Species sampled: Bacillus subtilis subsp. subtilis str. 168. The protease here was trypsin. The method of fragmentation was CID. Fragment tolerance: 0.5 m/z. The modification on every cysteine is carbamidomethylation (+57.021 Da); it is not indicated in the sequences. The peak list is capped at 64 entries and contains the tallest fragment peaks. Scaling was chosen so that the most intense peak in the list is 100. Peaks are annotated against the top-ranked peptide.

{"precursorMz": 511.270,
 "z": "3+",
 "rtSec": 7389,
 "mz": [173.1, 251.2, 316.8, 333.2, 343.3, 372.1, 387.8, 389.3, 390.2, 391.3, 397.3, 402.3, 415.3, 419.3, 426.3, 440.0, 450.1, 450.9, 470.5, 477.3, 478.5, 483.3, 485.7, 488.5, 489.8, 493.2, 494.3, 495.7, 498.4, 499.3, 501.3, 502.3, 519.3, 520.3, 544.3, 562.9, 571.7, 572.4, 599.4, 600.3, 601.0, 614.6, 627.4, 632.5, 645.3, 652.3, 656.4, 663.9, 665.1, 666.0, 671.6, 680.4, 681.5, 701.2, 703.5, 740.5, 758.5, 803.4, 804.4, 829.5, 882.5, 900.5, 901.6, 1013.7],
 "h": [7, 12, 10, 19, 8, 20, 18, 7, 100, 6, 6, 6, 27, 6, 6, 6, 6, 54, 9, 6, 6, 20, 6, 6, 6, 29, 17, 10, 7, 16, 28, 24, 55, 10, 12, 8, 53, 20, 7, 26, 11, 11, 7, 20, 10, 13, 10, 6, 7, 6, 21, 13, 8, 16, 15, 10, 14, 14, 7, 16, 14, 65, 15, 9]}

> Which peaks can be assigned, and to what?
b2 = 173.1, y6^2 = 316.8, y3 = 333.2, y7-H2O^2 = 343.3, y8^2 = 387.8, y4 = 390.2, y4 iso1 = 391.3, b4-H2O = 397.3, b4 = 415.3, b9^2 = 450.9, b10-H2O^2 = 498.4, y5-H2O = 501.3, y5 = 519.3, y5 iso1 = 520.3, b5 = 544.3, b11-H2O^2 = 562.9, b11^2 = 571.7, b12^2 = 600.3, b6-H2O = 627.4, y6 = 632.5, b6 = 645.3, y13^2 = 680.4, y7 = 703.5, b7-H2O = 740.5, b7 = 758.5, b8 = 829.5, b9-H2O = 882.5, b9 = 900.5, b9 iso1 = 901.6, b10 = 1013.7

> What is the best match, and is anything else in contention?
1. TALEETIAALEGGTR (0.99)